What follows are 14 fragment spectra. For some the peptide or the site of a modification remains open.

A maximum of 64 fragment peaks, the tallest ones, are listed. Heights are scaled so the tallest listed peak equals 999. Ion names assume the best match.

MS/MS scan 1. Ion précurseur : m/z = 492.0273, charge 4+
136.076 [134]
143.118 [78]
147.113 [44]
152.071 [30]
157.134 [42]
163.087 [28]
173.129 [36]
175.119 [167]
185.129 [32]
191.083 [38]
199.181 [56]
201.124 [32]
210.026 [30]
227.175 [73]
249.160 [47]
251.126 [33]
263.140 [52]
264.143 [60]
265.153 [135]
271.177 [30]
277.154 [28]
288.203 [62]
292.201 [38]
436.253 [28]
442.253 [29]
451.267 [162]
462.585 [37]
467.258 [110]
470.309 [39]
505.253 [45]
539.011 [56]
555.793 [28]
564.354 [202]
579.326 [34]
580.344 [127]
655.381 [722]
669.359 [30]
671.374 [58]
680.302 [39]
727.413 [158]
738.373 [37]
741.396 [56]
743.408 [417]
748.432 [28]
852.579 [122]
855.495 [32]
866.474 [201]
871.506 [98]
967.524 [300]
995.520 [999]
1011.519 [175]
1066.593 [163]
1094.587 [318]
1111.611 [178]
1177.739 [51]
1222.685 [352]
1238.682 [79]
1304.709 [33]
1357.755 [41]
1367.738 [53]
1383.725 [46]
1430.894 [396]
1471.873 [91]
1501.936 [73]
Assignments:
b_8+ 655.381
b_17-H2O++ 743.408
y_1+ 175.119
b_12+ 1066.593
b_7-H2O+ 580.344
a_2+ 143.118
y_14+ 1367.738
Peptide candidates:
* LGGVLASGRASPPTPAALSSR, possible, 45%
Precursor neutral mass: 1964.080 Da

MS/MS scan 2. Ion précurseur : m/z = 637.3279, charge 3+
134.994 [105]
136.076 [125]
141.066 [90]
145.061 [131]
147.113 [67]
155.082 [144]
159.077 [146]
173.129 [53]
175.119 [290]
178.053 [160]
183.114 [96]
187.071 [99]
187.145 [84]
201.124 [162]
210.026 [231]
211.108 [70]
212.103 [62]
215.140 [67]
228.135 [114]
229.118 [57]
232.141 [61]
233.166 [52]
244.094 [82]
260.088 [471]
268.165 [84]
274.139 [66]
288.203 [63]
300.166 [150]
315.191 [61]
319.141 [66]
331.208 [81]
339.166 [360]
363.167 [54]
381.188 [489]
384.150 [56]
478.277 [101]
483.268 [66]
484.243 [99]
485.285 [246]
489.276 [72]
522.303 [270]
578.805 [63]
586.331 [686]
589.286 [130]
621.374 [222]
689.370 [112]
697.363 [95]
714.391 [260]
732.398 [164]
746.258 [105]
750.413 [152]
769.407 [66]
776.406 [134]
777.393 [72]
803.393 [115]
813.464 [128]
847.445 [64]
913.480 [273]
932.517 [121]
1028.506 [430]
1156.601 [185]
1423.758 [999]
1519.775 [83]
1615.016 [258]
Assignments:
y_12+ 1423.758
b_3+ 260.088
y_8+ 1028.506
y_1+ 175.119
y_7+ 913.480
y_4+ 522.303
y_5+ 621.374
y_9+ 1156.601
y_6-H2O+ 732.398
y_6+ 750.413
b_2+ 145.061
Imm-Y 136.076
int. PGL 268.165
y_13-H2O+ 1519.775
y_13++ 769.407
y_9++ 578.805
y_2+ 288.203
Peptide candidates:
* SGDLNPGLKDYEVSFLR, confident, 99%
Share of listed intensity explained: 39%
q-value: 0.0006
Organism: Saccharomyces cerevisiae
Precursor neutral mass: 1908.962 Da
Residues the ladder does not order: S1-G2, P6-L8, S14-F15

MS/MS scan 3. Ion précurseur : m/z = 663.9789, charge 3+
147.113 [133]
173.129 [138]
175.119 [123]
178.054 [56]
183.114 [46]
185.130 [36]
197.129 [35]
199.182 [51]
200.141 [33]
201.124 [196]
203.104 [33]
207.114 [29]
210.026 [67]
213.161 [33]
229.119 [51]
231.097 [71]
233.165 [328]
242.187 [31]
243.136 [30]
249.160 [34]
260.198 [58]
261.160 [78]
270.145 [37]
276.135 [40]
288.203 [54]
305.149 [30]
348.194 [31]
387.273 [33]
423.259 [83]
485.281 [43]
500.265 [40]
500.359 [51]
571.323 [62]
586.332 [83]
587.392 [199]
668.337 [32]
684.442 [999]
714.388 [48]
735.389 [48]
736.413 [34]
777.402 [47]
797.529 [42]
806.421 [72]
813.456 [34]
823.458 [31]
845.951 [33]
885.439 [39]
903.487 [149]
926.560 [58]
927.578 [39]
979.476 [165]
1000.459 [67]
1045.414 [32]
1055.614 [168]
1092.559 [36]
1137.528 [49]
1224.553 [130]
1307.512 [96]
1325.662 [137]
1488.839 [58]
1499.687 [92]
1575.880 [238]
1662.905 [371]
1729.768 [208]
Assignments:
a_2+ 233.165
y_14+ 1729.768
y_1+ 147.113
y_10+ 1224.553
y_12+ 1499.687
y_3+ 423.259
b_2+ 261.160
y_8+ 1000.459
y_2+ 260.198
y_9+ 1137.528
y_7+ 885.439
y_5-NH3+ 668.337
y_2-H2O+ 242.187
Peptide candidates:
* FLTEFQSHDAEFDYLK, confident, 99%
Share of listed intensity explained: 22%
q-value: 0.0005
Organism: Saccharomyces cerevisiae
Precursor neutral mass: 1988.915 Da
Residues the ladder does not order: F1-L2, T3-E4, F5-Q6, A10-D13

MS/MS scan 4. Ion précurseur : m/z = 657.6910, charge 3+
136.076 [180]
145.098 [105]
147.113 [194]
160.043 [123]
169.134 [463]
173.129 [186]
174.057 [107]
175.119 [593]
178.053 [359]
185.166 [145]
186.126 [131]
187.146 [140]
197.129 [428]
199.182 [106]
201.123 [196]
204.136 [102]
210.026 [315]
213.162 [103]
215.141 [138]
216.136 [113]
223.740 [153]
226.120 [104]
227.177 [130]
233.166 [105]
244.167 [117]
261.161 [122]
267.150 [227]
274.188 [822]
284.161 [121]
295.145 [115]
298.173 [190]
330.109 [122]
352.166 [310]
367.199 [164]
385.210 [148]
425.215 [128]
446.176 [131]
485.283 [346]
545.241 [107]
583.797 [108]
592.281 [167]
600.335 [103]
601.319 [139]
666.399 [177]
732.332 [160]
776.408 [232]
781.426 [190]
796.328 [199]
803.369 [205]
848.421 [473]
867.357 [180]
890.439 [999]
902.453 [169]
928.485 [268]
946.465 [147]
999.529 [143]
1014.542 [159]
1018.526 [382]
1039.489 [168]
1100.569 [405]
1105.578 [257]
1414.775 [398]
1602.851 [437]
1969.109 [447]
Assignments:
y_8+ 890.439
y_1+ 175.119
y_15+ 1602.851
y_13+ 1414.775
y_9+ 1018.526
y_10+ 1105.578
int. TPVS 385.210
y_11-NH3++ 601.319
int. PVS 284.161
a_2+ 145.098
Peptide candidates:
* ATPVSTPVISKPSMTTTPR, probable, 90%
Share of listed intensity explained: 25%
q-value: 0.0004
Organism: Saccharomyces cerevisiae
Precursor neutral mass: 1970.051 Da
Residues the ladder does not order: A1-V4, S5-T6, P7-I9, P12-P18

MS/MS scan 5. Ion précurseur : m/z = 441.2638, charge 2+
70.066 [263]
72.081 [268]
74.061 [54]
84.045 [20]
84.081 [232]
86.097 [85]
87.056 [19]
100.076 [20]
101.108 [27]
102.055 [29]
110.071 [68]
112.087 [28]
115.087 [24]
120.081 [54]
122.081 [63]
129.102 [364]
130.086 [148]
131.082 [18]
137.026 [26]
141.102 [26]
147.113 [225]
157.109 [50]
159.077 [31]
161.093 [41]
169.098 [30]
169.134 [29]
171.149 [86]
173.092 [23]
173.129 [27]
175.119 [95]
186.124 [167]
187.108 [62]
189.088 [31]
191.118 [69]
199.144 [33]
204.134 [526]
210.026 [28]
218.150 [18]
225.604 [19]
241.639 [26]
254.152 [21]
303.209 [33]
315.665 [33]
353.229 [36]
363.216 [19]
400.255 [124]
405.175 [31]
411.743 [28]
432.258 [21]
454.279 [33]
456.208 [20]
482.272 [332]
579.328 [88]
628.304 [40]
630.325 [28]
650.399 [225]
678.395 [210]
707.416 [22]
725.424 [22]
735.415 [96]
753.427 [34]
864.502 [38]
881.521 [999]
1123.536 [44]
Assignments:
p+ 881.521
y_2+ 204.134
y_1-H2O+ 129.102
b_4+ 482.272
Imm-V 72.081
Imm-P 70.066
Imm-K-NH3 84.081
a_6+ 650.399
y_1+ 147.113
b_6+ 678.395
y_2-H2O+ 186.124
y_1-NH3+ 130.086
y_4+ 400.255
b_7+ 735.415
b_5+ 579.328
y_2-NH3+ 187.108
b_3+ 353.229
a_4+ 454.279
Imm-E 102.055
Imm-R-NH3 112.087
Imm-K 101.108
b_4++ 241.639
y_7+ 725.424
y_7-H2O+ 707.416
int. PVG 254.152
p-H2O++ 432.258
Imm-E-H2O 84.045
y_7++ 363.216
Peptide candidates:
* RPVEPVGK, confident, 99%
Share of listed intensity explained: 77%
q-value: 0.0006
Organism: Saccharomyces cerevisiae
Precursor neutral mass: 880.513 Da
Residues the ladder does not order: P2-V3

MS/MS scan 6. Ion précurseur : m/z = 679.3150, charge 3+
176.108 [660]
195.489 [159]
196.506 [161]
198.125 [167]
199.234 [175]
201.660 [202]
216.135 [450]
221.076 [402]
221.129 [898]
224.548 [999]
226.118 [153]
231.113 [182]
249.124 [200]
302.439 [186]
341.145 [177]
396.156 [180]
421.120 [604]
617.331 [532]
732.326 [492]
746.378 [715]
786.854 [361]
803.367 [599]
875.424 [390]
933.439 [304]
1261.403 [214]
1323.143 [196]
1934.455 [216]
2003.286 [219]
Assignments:
a_2+ 221.129
y_7+ 746.378
y_6+ 617.331
y_8+ 875.424
y_14++ 786.854
b_8+ 933.439
b_2+ 249.124
b_2-H2O+ 231.113
int. PQD 341.145
Peptide candidates:
* FTSKPQDENNEEGNNGKK, probable, 90%
Share of listed intensity explained: 37%
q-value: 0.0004
Organism: Saccharomyces cerevisiae
Precursor neutral mass: 2034.923 Da
Residues the ladder does not order: F1-T2, S3-K4, P5-E8, G13-K18

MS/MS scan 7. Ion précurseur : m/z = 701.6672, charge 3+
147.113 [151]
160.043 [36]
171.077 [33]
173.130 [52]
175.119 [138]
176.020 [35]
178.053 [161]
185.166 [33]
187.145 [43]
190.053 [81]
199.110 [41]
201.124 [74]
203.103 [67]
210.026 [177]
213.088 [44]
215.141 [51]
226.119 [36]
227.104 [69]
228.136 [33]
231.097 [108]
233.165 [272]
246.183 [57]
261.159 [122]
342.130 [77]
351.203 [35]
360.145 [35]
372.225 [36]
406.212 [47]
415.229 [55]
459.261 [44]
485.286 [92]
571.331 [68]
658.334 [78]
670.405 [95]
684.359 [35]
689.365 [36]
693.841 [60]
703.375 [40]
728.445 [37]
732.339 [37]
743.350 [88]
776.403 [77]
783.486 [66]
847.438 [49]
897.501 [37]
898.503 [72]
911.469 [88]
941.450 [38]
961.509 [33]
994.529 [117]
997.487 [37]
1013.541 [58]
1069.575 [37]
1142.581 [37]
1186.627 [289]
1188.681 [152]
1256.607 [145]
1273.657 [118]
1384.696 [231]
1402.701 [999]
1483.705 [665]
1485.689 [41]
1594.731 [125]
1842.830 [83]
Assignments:
y_13+ 1483.705
a_2+ 233.165
y_1+ 147.113
y_14-H2O+ 1594.731
b_2+ 261.159
y_6+ 670.405
b_16+ 1842.830
int. PED 342.130
y_8+ 898.503
y_5+ 571.331
y_7+ 783.486
y_12++ 693.841
y_9+ 1013.541
y_4+ 415.229
y_10+ 1142.581
Peptide candidates:
* LFTEEPEDEDDIVRGPNK, confident, 99%
Share of listed intensity explained: 31%
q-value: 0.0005
Organism: Saccharomyces cerevisiae
Precursor neutral mass: 2101.980 Da
Residues the ladder does not order: L1-F2, T3-E5, E7-D8, G15-P16

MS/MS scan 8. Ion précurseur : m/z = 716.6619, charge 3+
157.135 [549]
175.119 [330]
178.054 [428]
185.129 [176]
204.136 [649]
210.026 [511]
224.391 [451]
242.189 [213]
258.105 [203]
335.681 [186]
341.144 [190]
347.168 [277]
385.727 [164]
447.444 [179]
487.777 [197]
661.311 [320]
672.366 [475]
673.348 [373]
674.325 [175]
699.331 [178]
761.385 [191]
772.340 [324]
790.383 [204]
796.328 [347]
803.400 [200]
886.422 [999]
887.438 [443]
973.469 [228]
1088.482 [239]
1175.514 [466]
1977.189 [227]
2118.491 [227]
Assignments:
y_8+ 886.422
y_2+ 204.136
a_2+ 157.135
b_11+ 1175.514
y_7-NH3+ 772.340
y_6+ 661.311
y_10+ 1088.482
b_9+ 973.469
int. PQD 341.144
b_2+ 185.129
Peptide candidates:
* ALKQDSNDTSDSPQDDQVGK, probable, 90%
Share of listed intensity explained: 40%
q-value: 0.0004
Organism: Saccharomyces cerevisiae
Precursor neutral mass: 2146.964 Da
Residues the ladder does not order: A1-L2, K3-T9, P13-Q14, D15-V18, G19-K20

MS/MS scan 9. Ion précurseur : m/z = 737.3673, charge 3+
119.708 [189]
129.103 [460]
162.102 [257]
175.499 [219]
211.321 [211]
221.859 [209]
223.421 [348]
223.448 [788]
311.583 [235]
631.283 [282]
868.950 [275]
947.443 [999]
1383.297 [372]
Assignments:
b_19++ 947.443
y_1-H2O+ 129.103
y_18++ 868.950
Peptide candidates:
* MRDAALMAGC(cam)FGGDAKVAAVAK, possible, 60%
Precursor neutral mass: 2209.080 Da

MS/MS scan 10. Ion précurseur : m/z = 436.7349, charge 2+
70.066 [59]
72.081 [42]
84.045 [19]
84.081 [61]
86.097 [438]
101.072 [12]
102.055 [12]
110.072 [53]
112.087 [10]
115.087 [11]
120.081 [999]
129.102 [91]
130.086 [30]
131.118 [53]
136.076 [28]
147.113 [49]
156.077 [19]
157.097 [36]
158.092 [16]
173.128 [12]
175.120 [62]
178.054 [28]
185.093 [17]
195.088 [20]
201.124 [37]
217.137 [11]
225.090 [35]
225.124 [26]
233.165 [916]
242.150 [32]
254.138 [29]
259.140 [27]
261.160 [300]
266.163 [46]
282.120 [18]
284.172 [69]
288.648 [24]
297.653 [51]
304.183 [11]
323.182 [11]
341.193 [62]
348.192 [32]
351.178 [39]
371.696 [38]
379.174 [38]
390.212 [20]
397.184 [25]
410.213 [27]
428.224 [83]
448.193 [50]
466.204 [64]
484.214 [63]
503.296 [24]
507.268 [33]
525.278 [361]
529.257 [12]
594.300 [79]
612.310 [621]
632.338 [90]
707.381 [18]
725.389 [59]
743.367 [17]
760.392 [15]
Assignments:
Imm-F 120.081
a_2+ 233.165
y_6+ 612.310
Imm-L/I 86.097
y_5+ 525.278
b_2+ 261.160
y_1-H2O+ 129.102
y_4+ 428.224
y_6-H2O+ 594.300
y_2+ 284.172
y_3+ 341.193
Imm-K-NH3 84.081
y_7+ 725.389
Imm-P 70.066
Imm-H 110.072
y_6-H2O++ 297.653
y_1+ 147.113
y_2-H2O+ 266.163
int. PSGH 379.174
int. LS 201.124
int. SP-CO 157.097
y_5-H2O+ 507.268
b_3+ 348.192
y_1-NH3+ 130.086
y_5-H2O++ 254.138
y_4-H2O+ 410.213
int. GH 195.088
int. SGH 282.120
y_7-H2O+ 707.381
int. SP 185.093
int. LS-CO 173.128
y_3-H2O+ 323.182
Peptide candidates:
* FLSPSGHK, confident, 99%
Share of listed intensity explained: 84%
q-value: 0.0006
Organism: Saccharomyces cerevisiae
Precursor neutral mass: 871.455 Da
Residues the ladder does not order: none

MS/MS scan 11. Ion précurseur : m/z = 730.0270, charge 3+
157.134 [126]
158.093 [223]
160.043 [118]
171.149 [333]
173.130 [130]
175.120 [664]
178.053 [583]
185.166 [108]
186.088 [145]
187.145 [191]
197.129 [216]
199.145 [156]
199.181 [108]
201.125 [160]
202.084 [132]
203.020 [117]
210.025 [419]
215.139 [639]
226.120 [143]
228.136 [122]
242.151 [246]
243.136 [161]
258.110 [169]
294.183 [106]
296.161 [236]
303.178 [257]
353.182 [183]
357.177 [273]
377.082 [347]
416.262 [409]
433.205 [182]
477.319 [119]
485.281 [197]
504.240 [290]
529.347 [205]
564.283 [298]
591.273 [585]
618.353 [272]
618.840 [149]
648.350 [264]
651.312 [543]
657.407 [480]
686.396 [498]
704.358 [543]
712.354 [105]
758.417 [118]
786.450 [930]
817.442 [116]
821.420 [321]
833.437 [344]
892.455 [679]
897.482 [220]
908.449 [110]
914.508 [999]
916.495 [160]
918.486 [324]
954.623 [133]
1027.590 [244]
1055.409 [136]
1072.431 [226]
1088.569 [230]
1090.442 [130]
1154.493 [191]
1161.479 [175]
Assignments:
y_7+ 914.508
y_6+ 786.450
y_1+ 175.120
y_5+ 657.407
y_3+ 416.262
y_2+ 303.178
y_8+ 1027.590
b_10-H2O+ 1072.431
y_1-NH3+ 158.093
y_7-NH3+ 897.482
y_4+ 529.347
b_11+ 1161.479
b_2+ 202.084
b_10+ 1090.442
Peptide candidates:
* NSNNNKDSDTALQEQILQR, confident, 99%
Share of listed intensity explained: 30%
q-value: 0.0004
Organism: Saccharomyces cerevisiae
Precursor neutral mass: 2187.059 Da
Residues the ladder does not order: N1-S2, N3-T10

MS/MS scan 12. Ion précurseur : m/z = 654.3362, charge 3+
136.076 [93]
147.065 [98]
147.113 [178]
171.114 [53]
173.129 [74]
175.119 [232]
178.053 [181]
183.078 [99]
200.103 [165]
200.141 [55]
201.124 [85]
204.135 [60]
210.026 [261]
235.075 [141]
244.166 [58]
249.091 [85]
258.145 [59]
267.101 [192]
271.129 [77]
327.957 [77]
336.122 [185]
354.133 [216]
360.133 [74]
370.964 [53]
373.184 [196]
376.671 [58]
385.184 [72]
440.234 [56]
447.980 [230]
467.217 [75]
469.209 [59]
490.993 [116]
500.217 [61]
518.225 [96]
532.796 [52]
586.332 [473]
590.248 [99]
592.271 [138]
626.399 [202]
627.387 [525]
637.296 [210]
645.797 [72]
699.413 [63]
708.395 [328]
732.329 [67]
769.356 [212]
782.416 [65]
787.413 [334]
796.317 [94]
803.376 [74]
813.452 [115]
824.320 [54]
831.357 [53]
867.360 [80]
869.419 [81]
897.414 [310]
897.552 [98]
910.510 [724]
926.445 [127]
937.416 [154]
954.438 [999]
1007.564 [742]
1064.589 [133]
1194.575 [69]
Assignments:
b_9+ 954.438
y_9+ 1007.564
y_8+ 910.510
y_5+ 586.332
b_8+ 897.414
b_7+ 769.356
b_6-H2O+ 637.296
b_3+ 373.184
y_1+ 147.113
b_9-NH3+ 937.416
y_10+ 1064.589
a_9+ 926.445
y_7+ 813.452
a_8+ 869.419
b_7++ 385.184
y_6+ 699.413
b_9-NH3++ 469.209
b_7-NH3++ 376.671
y_10++ 532.796
Peptide candidates:
* (ac)-SSRPANNQGPPNLPARDK, confident, 99%
Share of listed intensity explained: 47%
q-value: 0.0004
Organism: Saccharomyces cerevisiae
Precursor neutral mass: 1959.987 Da
Residues the ladder does not order: S1-R3, P4-N7, P14-D17

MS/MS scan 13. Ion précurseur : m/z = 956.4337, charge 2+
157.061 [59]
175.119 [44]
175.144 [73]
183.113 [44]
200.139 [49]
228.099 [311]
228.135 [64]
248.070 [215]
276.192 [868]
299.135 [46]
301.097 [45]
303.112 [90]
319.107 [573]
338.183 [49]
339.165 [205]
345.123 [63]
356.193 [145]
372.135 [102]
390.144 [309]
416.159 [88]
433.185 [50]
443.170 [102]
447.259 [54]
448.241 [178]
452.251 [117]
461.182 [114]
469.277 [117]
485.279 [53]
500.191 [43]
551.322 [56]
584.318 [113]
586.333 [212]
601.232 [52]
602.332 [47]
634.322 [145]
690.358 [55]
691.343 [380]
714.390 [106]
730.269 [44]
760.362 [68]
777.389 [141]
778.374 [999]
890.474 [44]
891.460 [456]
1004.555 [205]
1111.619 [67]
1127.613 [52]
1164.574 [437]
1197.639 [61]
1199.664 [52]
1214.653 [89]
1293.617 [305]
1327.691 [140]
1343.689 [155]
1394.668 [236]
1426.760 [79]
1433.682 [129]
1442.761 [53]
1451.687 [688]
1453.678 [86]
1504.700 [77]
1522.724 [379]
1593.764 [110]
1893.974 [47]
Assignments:
y_13+ 1451.687
b_3+ 319.107
y_10+ 1164.574
y_14+ 1522.724
b_4+ 390.144
b_2+ 248.070
y_13-H2O+ 1433.682
b_5+ 461.182
y_15+ 1593.764
y_6-NH3+ 714.390
b_5-H2O+ 443.170
b_4-H2O+ 372.135
a_5+ 433.185
b_3-H2O+ 301.097
y_1+ 175.119
Peptide candidates:
* C(cam)SAAASEASVSC(cam)VRATER, probable, 90%
Share of listed intensity explained: 32%
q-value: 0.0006
Organism: Chlamydomonas reinhardtii
Precursor neutral mass: 1910.853 Da
Residues the ladder does not order: C1-S2, S6-A8, S9-E17

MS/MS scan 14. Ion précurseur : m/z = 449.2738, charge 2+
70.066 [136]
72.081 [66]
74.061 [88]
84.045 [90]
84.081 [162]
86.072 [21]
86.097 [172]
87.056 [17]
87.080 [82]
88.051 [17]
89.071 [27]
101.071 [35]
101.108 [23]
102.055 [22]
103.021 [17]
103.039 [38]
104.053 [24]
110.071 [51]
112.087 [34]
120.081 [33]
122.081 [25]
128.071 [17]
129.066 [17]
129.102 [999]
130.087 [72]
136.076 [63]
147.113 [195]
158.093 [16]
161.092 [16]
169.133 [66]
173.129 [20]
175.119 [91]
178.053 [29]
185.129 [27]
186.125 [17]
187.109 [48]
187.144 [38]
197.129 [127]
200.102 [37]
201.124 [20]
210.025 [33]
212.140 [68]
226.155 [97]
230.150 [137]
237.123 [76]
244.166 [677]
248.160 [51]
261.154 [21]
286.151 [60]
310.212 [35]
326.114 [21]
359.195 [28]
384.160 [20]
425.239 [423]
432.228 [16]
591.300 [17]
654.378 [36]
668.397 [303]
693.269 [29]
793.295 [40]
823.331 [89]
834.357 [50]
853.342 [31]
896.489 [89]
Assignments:
y_1-H2O+ 129.102
y_2+ 244.166
int. PVLD 425.239
y_6+ 668.397
y_1+ 147.113
Imm-L/I 86.097
Imm-K-NH3 84.081
b_2+ 230.150
Imm-P 70.066
y_2-H2O+ 226.155
a_1+ 74.061
y_1-NH3+ 130.087
b_2-H2O+ 212.140
Imm-V 72.081
b_6+ 654.378
int. PVL 310.212
y_3+ 359.195
Imm-K 101.108
Peptide candidates:
* TKPVLDPK, probable, 95%
Share of listed intensity explained: 67%
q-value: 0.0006
Organism: Saccharomyces cerevisiae
Precursor neutral mass: 896.533 Da
Residues the ladder does not order: T1-K2, P3-L5

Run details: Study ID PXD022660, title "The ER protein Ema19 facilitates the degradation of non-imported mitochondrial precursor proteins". Species listed for the study: Chlamydomonas reinhardtii and Saccharomyces cerevisiae. The study asks how the ER membrane protein Ema19 affects the fate of mitochondrial precursor proteins that fail to be imported in yeast. Proteins were digested with trypsin. These spectra were measured on Q Exactive HF. The software merged each recognised isotope cluster into one peak at charge 1.